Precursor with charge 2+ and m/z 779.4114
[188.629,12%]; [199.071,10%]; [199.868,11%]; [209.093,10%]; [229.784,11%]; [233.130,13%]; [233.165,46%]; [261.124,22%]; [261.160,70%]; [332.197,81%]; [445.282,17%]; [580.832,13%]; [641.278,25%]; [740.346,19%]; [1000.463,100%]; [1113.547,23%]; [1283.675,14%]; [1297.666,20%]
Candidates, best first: unassigned
Measured neutral mass: 1556.808 Da

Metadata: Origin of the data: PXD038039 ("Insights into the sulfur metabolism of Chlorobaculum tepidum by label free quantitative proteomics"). Source species: Chlorobaculum tepidum TLS. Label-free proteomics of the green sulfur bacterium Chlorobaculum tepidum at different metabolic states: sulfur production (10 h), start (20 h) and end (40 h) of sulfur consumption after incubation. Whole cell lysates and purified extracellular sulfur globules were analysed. Conditions of this sample: material: extracellular sulfur globules; time: 40 hours post incubation. Proteolysis was carried out with trypsin. Peptide fragmentation: HCD.